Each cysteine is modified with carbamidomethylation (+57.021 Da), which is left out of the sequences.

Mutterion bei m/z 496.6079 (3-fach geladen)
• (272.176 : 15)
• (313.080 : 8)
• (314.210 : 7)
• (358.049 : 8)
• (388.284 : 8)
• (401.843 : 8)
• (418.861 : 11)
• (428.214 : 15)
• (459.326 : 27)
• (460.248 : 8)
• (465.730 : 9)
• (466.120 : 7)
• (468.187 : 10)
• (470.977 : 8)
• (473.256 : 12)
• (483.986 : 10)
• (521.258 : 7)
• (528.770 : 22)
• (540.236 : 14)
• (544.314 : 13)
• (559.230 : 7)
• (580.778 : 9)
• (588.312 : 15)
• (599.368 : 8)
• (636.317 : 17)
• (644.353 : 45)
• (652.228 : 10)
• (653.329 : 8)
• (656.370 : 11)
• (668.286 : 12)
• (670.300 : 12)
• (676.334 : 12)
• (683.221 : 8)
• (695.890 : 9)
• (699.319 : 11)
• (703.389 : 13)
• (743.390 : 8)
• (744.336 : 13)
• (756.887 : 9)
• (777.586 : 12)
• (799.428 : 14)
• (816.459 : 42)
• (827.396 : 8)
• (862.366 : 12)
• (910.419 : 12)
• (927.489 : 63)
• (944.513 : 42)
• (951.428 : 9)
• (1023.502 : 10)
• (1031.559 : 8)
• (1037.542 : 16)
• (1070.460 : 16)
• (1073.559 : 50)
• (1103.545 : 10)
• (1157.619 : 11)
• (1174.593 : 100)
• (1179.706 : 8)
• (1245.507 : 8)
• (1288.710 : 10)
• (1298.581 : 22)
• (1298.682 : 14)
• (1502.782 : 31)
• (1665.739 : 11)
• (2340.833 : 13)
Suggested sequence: TVITEQNNEAIKK - 99%
Chemical formula: C63H110N18O23 | Precursor mass error: +1.8 ppm | Intensity explained: 42% | Cleavages seen: 6 of 12 | From protein: Drug resistance transporter, EmrB/QacA subfamily (SAMN05444388_102365, A0A1M5J2Y9) | Organism: Flavobacterium johnsoniae | Precursor neutral mass: 1486.802 Da | Stretches of unproven order: T1-V2, N7-E9, A10-K13
Fragment ions: 314.210 [b3], 428.214 [int(NEAI)], 459.326 [y4], 528.770 [y9-NH3^2], 644.353 [y11^2], 799.428 [y7-NH3], 816.459 [y7], 927.489 [y8-NH3], 944.513 [y8], 1073.559 [y9], 1174.593 [y10]

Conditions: The sample was obtained from Flavobacterium johnsoniae. Digestion was done with trypsin. Acquired on timsTOF Pro.